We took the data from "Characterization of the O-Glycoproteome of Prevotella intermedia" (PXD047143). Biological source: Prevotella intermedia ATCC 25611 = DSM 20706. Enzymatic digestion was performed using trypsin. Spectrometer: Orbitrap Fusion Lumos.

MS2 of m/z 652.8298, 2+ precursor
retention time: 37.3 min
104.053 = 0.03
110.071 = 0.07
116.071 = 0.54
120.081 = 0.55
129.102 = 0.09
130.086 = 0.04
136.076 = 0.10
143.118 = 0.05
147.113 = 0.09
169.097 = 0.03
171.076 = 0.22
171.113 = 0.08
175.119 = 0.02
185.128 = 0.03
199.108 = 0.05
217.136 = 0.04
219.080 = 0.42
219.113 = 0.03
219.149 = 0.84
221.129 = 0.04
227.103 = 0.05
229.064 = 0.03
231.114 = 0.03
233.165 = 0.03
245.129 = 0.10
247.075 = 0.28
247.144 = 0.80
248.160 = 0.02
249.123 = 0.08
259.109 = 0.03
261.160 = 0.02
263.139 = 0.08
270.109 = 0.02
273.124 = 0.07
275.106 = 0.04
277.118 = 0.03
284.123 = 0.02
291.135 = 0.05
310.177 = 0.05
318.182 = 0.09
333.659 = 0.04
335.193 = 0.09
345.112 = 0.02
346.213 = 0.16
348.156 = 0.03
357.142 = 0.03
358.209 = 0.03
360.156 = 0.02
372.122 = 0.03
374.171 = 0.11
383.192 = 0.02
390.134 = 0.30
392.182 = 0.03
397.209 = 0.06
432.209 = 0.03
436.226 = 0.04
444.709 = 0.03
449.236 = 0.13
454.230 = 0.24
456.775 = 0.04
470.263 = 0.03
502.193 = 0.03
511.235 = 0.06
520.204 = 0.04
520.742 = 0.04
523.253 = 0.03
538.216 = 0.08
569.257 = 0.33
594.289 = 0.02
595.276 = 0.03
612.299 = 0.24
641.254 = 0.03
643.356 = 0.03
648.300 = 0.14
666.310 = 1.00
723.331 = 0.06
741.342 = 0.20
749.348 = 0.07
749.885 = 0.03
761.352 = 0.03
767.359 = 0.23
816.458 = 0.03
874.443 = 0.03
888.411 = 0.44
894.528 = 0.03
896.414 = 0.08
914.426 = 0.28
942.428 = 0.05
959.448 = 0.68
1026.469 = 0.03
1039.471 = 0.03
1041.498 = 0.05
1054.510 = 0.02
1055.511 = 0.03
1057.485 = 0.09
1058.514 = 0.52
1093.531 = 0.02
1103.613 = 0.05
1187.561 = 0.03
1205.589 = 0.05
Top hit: VFVAFEYNSTK, confident, 99%
Monoisotopic mass: 1303.6449 Da
Precursor mass error: +0.1 ppm
Matched intensity: 47%
Bonds covered: 10 of 10
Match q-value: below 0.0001
Measured neutral mass: 1303.645 Da
Order taken from the database: none
Fragment annotation:
120.081  imm. F
129.102  y1-H2O
130.086  y1-NH3
136.076  imm. Y
143.118  VA-CO internal
147.113  y1
171.113  VA internal
219.113  AF internal
219.149  a2
247.144  b2
248.160  y2
249.123  FE-CO internal
259.109  FE-H2O internal
277.118  FE internal
318.182  FVA internal
335.193  y3
346.213  b3
348.156  AFE internal
432.209  y4-NH3
444.709  y7^2+
449.236  y4
594.289  y5-H2O
595.276  y5-NH3
612.299  y5
723.331  y6-H2O
741.342  y6
888.411  y7
942.428  y8-NH3
959.448  y8
1041.498  y9-NH3
1058.514  y9
1205.589  y10